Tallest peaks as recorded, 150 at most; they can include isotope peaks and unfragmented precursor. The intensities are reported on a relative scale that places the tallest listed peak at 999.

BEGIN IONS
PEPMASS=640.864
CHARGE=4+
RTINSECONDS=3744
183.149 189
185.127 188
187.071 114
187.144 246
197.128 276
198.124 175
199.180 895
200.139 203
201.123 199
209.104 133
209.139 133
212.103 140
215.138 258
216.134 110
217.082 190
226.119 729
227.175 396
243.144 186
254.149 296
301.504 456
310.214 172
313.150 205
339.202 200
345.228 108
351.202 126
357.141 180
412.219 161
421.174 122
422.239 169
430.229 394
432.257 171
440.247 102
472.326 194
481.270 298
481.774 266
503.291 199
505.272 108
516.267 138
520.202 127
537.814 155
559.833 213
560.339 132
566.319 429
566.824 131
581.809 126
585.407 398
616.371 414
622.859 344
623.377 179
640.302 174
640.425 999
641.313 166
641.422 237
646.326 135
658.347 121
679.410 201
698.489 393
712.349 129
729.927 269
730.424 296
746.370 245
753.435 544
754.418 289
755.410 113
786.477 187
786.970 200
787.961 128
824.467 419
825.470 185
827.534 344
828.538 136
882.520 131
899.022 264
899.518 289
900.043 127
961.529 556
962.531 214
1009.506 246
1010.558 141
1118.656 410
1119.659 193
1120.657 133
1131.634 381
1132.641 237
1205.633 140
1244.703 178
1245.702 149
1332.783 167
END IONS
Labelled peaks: {"345.228": "y3", "432.257": "y4", "503.291": "y5", "616.371": "y6", "753.435": "y7", "824.467": "y8", "961.529": "y9", "481.270": "y9²⁺", "537.814": "y10²⁺", "1131.634": "y11", "566.319": "y11²⁺", "1244.703": "y12", "622.859": "y12²⁺", "679.410": "y13²⁺", "729.927": "y14²⁺", "786.477": "y15²⁺", "899.022": "y17²⁺", "227.175": "b2", "243.144": "y5-H2O²⁺", "310.214": "b3-H2O", "746.370": "b7-H2O", "199.180": "a2", "339.202": "PQL internal", "440.247": "PQLT internal", "481.774": "y9²⁺ 13C", "566.824": "y11²⁺ 13C", "730.424": "y14²⁺ 13C", "825.470": "y8 13C", "899.518": "y17²⁺ 13C", "962.531": "y9 13C", "1132.641": "y11 13C", "1245.702": "y12 13C"}
Proposed peptide: LLTDGTYPQLTLLGIHAHLASGLR
Probability: 99%
Could also be: none found
Modified residues: none; Elemental formula: C116H190N32O33; Calculated mass: 2559.4173 Da; Bond coverage: 15 of 23; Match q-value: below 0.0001; Precursor neutral mass: 2559.427 Da

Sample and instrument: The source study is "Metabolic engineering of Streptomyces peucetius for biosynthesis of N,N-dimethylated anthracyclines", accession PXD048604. This one is from Streptomyces peucetius subsp. caesius. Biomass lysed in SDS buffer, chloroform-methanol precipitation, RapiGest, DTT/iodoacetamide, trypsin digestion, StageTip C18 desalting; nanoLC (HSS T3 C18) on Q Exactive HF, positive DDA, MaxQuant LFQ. The protease here was trypsin. Acquisition details: instrument Q Exactive HF, fragmentation HCD.